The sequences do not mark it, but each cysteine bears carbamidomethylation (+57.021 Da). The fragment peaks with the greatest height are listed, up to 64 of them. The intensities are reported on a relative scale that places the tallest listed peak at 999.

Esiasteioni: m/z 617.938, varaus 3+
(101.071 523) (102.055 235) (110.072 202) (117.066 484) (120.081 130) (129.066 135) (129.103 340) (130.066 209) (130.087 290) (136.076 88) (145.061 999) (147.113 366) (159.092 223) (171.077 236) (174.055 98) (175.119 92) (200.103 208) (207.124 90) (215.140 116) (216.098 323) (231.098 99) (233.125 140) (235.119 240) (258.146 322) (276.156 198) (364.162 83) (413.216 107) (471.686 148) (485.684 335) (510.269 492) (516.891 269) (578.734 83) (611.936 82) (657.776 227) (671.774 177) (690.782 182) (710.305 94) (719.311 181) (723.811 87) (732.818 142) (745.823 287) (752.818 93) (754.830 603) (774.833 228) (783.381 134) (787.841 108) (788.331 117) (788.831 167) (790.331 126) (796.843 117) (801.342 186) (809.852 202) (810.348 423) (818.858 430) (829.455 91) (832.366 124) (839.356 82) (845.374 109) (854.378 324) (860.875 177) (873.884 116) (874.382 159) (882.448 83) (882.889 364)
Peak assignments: Q immonium (101.071); E immonium (102.055); H immonium (110.072); a2 (117.066); internal GA (129.066); y1-H2O (129.103); y1-NH3 (130.087); b2 (145.061); y1 (147.113); W immonium (159.092); internal AQ (200.103); internal PH-CO (207.124); b3 (216.098); internal PH (235.119); y2-H2O (258.146); y2 (276.156); internal PHE (364.162); y3 (413.216); y4 (510.269); precursor-H2O(3+) (611.936); y11-H2O(2+) (710.305); y11(2+) (719.311); y12-H2O(2+) (745.823); y12(2+) (754.830); y6 (783.381); b14(2+) (788.831); y13-H2O(2+) (809.852); y13-NH3(2+) (810.348); y13(2+) (818.858); y14-H2O(2+) (845.374); y14(2+) (854.378); y15-H2O(2+) (873.884); y15-NH3(2+) (874.382); y7 (882.448); y15(2+) (882.889)
Peptide: SGAQATWTEVSWPHEK with a calcium ion in place of two protons (+37.947 Da) (unlocalised) (prob. 90%)
From protein: Hemopexin (Hpx, Q91X72)
Position in protein: 385-400

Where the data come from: The sample material stems from Mus musculus. Conditions of this sample: material: blood plasma. For digestion, trypsin was used. Fragmentation: HCD.